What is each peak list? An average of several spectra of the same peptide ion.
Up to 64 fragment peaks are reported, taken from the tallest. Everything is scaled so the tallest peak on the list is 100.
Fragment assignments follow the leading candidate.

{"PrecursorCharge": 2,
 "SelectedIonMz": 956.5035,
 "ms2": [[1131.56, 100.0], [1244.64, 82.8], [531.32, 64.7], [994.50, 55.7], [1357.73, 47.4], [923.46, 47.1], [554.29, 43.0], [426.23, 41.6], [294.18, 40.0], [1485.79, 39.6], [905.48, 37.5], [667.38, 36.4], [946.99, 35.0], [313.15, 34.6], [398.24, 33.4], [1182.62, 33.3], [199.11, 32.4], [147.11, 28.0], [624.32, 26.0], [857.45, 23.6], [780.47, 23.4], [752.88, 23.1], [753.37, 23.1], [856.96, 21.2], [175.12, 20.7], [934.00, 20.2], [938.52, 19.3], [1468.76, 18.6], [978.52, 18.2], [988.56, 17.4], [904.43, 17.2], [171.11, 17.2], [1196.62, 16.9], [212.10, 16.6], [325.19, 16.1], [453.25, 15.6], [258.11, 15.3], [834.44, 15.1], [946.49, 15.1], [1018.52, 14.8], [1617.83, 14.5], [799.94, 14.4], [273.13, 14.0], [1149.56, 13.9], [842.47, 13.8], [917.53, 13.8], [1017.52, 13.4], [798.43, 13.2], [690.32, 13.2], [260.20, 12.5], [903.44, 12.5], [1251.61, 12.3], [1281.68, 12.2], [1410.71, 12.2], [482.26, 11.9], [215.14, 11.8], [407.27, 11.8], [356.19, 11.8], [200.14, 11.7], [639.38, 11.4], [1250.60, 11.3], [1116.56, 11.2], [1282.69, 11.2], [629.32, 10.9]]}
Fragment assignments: 147.11 (y1 +K), 294.18 (y2 +F), 407.27 (y3 +L), 624.32 (y5 +C(+57.02)G), 923.46 (y8 +GLE), 994.50 (y9 +A), 1131.56 (y10 +H), 1244.64 (y11 +I), 1357.73 (y12 +I), 1485.79 (y13 +Q), 799.94 (y14^2 +I), 857.45 (y15^2 +N(+0.98)), 199.11 (b2 +TP), 1468.76 (y13-NH3), 171.11 (a2)
Top candidate: TPN(+0.98)IQIIHAGLEC(+57.02)GLFK - 98%
PTMs: deamidation on N3 and carbamidomethylation on C13
Formula: C86H138N22O25S
Organism: Escherichia coli
Residues the ladder does not order: T1-P2, G10-E12, C13-G14

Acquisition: Sample species: Escherichia coli. Ion dissociation was performed by HCD.